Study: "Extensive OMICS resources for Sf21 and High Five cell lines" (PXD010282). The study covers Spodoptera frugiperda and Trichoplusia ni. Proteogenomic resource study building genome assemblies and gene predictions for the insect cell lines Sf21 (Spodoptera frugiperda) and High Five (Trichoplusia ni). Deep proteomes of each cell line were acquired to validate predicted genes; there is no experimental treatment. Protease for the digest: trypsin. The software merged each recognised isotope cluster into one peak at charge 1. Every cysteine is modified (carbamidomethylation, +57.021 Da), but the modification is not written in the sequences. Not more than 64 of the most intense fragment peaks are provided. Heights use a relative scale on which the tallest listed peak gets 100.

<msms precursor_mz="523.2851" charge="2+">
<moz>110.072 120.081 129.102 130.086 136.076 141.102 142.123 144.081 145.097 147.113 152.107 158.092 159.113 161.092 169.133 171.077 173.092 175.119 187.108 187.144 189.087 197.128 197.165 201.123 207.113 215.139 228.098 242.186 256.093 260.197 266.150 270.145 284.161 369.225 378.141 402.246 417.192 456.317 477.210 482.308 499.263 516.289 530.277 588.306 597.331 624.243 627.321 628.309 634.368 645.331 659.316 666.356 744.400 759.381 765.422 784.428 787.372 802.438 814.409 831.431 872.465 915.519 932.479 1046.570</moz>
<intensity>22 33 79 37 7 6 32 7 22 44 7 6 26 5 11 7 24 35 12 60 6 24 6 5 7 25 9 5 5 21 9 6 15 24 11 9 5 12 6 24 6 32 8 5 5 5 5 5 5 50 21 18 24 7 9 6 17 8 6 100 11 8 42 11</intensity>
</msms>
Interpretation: ITSVENGGLR, secure, 99%
PTMs: none
Formula: C43H76N14O16
Precursor error: -0.7 ppm
Bonds covered: 7 of 9
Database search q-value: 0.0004
Order not fixed by the main ion series: G7-L9
Peak annotations:
158.092 y1-NH3+
175.119 y1+
187.144 a2+
197.128 b2-H2O+
215.139 b2+
284.161 b3-H2O+
402.246 y4+
499.263 y5-NH3+
516.289 y5+
530.277 b5+
627.321 y6-H2O+
628.309 y6-NH3+
645.331 y6+
744.400 y7+
814.409 y8-NH3+
831.431 y8+
932.479 y9+